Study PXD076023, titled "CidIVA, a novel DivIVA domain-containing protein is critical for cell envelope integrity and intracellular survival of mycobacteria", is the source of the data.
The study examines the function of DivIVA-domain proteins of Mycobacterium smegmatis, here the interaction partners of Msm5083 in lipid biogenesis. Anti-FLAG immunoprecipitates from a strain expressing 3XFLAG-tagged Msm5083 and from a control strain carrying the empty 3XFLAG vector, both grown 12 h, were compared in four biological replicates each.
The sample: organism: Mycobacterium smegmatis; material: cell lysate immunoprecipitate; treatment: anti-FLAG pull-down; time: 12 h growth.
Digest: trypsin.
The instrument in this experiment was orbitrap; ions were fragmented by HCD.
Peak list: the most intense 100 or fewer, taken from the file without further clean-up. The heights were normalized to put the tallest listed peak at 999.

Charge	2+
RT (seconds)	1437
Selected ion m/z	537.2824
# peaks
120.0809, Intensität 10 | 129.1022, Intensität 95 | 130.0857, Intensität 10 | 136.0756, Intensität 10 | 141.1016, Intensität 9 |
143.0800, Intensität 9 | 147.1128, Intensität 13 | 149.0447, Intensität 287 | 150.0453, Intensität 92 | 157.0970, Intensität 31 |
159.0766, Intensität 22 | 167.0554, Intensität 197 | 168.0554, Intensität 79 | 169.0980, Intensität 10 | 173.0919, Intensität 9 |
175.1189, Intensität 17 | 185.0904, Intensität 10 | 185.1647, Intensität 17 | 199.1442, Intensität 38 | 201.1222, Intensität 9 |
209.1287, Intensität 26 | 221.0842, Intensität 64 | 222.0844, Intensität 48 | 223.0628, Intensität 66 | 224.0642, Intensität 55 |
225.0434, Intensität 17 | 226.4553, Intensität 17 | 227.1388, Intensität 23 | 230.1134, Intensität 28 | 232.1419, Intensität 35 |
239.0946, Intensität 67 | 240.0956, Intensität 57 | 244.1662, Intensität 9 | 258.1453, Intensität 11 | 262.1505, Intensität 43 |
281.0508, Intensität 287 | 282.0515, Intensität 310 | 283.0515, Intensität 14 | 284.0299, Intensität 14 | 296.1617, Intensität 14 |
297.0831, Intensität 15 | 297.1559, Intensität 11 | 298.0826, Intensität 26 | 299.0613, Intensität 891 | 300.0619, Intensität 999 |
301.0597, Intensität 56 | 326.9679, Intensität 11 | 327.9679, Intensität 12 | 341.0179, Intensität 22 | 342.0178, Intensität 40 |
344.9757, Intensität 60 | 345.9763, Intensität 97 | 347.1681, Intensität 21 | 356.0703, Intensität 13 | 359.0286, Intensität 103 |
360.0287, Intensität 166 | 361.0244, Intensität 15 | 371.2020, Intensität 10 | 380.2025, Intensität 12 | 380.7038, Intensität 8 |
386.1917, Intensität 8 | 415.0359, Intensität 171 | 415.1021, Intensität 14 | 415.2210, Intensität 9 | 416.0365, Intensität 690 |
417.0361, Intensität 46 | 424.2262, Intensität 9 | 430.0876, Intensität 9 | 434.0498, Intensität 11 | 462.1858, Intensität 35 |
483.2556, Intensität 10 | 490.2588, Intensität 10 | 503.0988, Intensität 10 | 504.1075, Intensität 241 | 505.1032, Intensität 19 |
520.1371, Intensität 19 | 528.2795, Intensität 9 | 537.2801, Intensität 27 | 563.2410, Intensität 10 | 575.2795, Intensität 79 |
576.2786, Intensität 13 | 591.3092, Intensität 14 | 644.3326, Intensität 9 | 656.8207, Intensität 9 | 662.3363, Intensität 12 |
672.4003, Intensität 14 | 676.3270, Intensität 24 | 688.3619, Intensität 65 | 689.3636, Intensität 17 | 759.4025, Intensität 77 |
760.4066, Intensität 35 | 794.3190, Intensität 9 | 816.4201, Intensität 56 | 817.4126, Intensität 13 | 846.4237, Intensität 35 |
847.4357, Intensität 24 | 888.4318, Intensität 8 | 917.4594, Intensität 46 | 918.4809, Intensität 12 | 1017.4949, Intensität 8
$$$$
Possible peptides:
1. GVTGALIDDGR | 0.90
Modified residues: none
Elemental formula: C44H76N14O17
Precursor mass error: -1.0 ppm
Intensity explained: 10%
Backbone bonds with an ion: 8 of 10
Observed mass: 1072.550 Da
Residues the ladder does not order: G1-V2, I7-D8
Peak labels: y1 175.1189, y2 232.1419, y3 347.1681, y5 575.2795, y6 688.3619, y7 759.4025, y7++ 380.2025, y8 816.4201, y9 917.4594, b2 157.0970, b3 258.1453, y7-H2O++ 371.2020, b4-H2O 297.1559, a2 129.1022, precursor-H2O++ 528.2795, precursor++ 537.2801, y7++ isotope 380.7038, y5 isotope 576.2786, y6 isotope 689.3636, y7 isotope 760.4066